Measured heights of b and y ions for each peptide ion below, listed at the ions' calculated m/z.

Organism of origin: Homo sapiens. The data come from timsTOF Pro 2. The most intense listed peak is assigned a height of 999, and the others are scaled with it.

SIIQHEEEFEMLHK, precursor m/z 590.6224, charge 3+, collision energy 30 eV
[528.296,145] (y4+)
[657.339,622] (y5+)
[664.801,912] (y10++)
[728.830,159] (y11++)
[804.407,449] (y6+)
[837.410,999] (b7+)
[1062.492,319] (y8+)
[1242.564,463] (b10+)
[1328.594,159] (y10+)

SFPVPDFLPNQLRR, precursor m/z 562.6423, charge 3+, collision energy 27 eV
[235.108,46] (b2+)
[392.233,141] (y6++)
[448.775,447] (y7++)
[522.309,488] (y8++)
[528.282,169] (b5+)
[572.363,141] (y4+)
[579.823,566] (y9++)
[628.349,999] (y10++)
[677.883,155] (y11++)
[726.410,584] (y12++)
[783.458,50] (y6+)

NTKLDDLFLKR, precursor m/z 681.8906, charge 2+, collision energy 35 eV
[216.098,999] (b2+)
[344.193,379] (b3+)
[416.298,775] (y3+)
[457.277,930] (b4+)
[563.366,551] (y4+)
[572.304,465] (b5+)
[676.450,362] (y5+)
[687.331,379] (b6+)
[791.477,448] (y6+)
[906.504,586] (y7+)
[1019.588,431] (y8+)

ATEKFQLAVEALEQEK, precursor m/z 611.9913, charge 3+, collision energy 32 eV
[409.724,628] (b7++)
[430.230,161] (b4+)
[445.243,596] (b8++)
[533.257,467] (y4+)
[646.341,177] (y5+)
[717.378,677] (y6+)
[818.441,177] (b7+)
[846.420,999] (y7+)

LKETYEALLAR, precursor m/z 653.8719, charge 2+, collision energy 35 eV
[242.186,137] (b2+)
[359.240,161] (y3+)
[371.229,660] (b3+)
[472.324,309] (y4+)
[543.361,434] (y5+)
[635.340,327] (b5+)
[672.404,285] (y6+)
[835.467,333] (y7+)
[936.515,648] (y8+)
[1065.557,999] (y9+)
[1193.652,65] (y10+)

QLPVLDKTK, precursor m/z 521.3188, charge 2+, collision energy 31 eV
[339.203,721] (b3+)
[491.282,999] (y4+)
[604.366,370] (y5+)
[703.435,481] (y6+)
[800.488,185] (y7+)